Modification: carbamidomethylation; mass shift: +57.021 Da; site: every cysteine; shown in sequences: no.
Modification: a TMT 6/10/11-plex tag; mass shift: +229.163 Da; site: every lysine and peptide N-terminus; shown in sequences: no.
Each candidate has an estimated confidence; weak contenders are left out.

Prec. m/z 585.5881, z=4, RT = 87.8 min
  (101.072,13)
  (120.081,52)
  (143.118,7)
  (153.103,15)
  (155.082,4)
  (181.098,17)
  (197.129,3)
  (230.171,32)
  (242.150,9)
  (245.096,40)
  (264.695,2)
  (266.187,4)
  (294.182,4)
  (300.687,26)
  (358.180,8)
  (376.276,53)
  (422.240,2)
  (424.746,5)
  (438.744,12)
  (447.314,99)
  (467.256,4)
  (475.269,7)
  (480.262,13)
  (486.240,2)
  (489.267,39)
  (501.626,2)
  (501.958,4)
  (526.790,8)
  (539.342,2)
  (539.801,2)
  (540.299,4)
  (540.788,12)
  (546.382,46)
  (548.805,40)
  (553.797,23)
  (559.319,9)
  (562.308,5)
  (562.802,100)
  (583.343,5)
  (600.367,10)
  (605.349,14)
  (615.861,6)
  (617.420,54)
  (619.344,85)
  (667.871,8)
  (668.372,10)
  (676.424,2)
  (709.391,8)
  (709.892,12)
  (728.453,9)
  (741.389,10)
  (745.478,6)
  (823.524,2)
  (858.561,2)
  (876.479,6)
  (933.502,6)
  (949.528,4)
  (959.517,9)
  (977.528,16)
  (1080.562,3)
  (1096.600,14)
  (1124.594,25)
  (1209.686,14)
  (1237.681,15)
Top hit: RVDFETFLPM[Oxidation]LQAVAK, 99%
PTMs: oxidation on M10
Molecular formula: C102[13C]8H177N23[15N]2O28S
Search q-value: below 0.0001
Observed mass: 2338.323 Da
Residues the ladder does not order: R1-D3, F4-E5
Ion assignments: 562.802 b7^2; 447.314 y2; 619.344 b8^2; 617.420 y4; 376.276 y1; 120.081 imm. F; 546.382 y3; 245.096 internal PM[Oxidation]; 489.267 b6^2; 230.171 whole tag; 300.687 b3^2; 1124.594 b7; 553.797 b7-H2O^2; 977.528 b6; 1237.681 b8; 1209.686 a8; 1096.600 a7; 480.262 b6-H2O^2; 101.072 imm. Q; 438.744 b5^2; 668.372 b9^2 iso1; 600.367 b3; 741.389 b10^2; 728.453 y5-NH3; 242.150 internal LQ; 959.517 b6-H2O; 667.871 b9^2; 358.180 internal LPM[Oxidation]; 876.479 b5; 745.478 y5; 583.343 b3-NH3; 949.528 a6; 858.561 y6; 486.240 internal PM[Oxidation]LQ

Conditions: Species of origin: Mus musculus. Conditions of this sample: material: skeletal muscle. Enzymatic digestion was performed using trypsin. The data come from Q Exactive HF.